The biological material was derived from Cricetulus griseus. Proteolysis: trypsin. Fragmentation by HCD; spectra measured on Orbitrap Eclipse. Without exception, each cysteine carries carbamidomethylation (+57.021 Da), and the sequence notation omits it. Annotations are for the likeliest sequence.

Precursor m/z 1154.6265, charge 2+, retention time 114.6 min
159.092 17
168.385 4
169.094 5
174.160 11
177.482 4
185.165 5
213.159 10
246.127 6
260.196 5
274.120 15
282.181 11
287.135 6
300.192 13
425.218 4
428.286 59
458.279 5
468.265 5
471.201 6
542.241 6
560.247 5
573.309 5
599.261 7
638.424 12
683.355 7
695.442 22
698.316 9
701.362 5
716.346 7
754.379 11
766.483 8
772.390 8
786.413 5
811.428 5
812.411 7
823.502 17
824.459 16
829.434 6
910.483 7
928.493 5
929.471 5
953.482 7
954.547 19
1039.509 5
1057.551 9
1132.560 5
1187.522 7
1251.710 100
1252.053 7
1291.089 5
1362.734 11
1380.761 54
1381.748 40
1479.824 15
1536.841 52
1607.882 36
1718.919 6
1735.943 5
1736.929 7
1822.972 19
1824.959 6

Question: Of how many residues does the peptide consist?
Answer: The peptide has 23 residues.

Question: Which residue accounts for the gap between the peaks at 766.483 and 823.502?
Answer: Between the peaks lies a gap of 57.019, matching glycine (G), for which the residue mass is 57.021.

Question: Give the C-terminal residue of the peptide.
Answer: Residue: lysine (K).

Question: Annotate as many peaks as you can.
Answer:
ion	m/z
y2 +IK	260.196
y4 +PA	428.286
y6 +PI	638.424
y7 +G	695.442
y8 +A	766.483
y9 +G	823.502
y10 +M	954.547
y13 +PSI	1251.710
y14 +E	1380.761
y15 +V	1479.824
y16 +G	1536.841
y17 +A	1607.882
y18 +Q	1735.943
y19 +S	1822.972
b2 +IV	213.159
b3 +S	300.192
b5 +WS	573.309
b6 +Q	701.362
b7 +A	772.390
b9 +GV	928.493
y14-H2O	1362.734
y18-NH3	1718.919
b3-H2O	282.181
b4-H2O	468.265
b6-H2O	683.355
b7-H2O	754.379
b9-H2O	910.483
b10-H2O	1039.509
a2	185.165
SW internal	274.120
SQA internal	287.135
Imm-W	159.092

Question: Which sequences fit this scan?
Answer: IVSWSQAGVEPSIMGAGPIPAIK, probability 90%

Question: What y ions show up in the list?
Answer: y2, y4, y6, y7, y8, y9, y10, y13, y14, y15, y16, y17, y18 and y19.

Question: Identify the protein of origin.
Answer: Acetyl-CoA acetyltransferase, cytosolic (LOC100760000, G3HGP4), residues 280 to 302.